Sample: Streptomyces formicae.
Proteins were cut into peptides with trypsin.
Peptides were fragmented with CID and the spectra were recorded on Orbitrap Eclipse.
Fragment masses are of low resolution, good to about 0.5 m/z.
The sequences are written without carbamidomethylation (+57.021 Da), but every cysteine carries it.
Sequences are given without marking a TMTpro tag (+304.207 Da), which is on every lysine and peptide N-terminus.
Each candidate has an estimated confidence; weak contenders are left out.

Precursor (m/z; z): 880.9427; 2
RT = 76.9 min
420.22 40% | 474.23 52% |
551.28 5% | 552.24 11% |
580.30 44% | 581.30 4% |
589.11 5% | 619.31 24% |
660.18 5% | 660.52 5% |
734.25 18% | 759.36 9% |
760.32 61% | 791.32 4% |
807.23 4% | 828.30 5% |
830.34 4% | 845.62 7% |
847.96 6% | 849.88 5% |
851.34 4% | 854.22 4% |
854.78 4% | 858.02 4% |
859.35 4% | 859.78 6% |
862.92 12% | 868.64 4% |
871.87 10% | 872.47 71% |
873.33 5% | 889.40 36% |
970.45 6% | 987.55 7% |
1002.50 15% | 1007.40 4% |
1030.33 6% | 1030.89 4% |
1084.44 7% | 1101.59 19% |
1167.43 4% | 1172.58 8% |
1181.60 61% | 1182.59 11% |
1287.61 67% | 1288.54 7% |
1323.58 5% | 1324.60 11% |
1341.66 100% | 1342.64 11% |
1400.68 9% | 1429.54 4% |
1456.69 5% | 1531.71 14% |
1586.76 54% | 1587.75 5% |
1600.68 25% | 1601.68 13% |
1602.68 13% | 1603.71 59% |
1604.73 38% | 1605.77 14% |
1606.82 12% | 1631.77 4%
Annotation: {"y(4)": 474.23, "y(7)": 759.36, "y(8)": 872.47, "y(9)": 987.55, "y(11)": 1181.60, "y(12)": 1341.66, "b(1)": 420.22, "b(2)": 580.30, "b(5)": 889.40, "b(6)": 1002.50, "b(7)": 1101.59, "b(8)": 1172.58, "b(9)": 1287.61, "b(10)": 1400.68, "b(12)": 1586.76, "y(9)-NH3": 970.45, "y(12)-H2O": 1323.58, "y(12)-NH3": 1324.60, "a(2)": 552.24, "precursor-H2O++": 871.87, "b(2) iso1": 581.30, "y(8) iso1": 873.33, "y(11) iso1": 1182.59, "b(9) iso1": 1288.54, "y(12) iso1": 1342.64, "b(12) iso1": 1587.75}
Proposed peptide: DCPPDLVADLADR
Estimated confidence: confident
Close rivals: nothing close
Calculated monoisotopic mass: 1759.8735 Da
Mass error: -1.5 ppm
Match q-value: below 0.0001
Protein match: Cell shape-determining protein MreB (mreB, A0A291Q7M7)
Position in protein: 275-287
Protein's organism: Streptomyces formicae